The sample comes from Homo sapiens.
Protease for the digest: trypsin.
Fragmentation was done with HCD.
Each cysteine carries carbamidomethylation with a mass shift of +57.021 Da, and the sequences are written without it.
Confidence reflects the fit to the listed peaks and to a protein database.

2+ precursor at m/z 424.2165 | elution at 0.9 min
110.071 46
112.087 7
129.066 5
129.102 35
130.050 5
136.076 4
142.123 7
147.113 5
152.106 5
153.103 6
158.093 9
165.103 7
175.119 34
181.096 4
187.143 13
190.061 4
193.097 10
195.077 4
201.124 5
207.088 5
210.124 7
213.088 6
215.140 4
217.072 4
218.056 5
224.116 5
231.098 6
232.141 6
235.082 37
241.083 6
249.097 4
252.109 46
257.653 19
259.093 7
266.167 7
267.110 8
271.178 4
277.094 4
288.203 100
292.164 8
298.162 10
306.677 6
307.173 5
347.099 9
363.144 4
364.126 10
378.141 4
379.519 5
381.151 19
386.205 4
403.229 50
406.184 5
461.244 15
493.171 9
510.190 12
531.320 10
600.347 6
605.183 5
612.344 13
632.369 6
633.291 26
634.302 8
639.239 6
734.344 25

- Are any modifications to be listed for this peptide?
  None.

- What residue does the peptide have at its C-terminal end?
  The residue is arginine (R).

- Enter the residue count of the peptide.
  Residues: 8.

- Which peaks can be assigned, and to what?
  112.087 R-NH3 immonium, 158.093 y1-NH3, 175.119 y1, 187.143 a2, 215.140 b2, 232.141 y2, 461.244 y4, 633.291 y6, 734.344 y7

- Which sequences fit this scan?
  LTGDTQGR
Est. probability: 0.98

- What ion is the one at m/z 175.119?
  m/z 175.119, ion y1, the last residue (R), charge 1+.

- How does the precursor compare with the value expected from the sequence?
  The m/z should be 424.2170 in theory, so the error is -1.3 ppm.

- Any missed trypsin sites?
  Zero missed sites.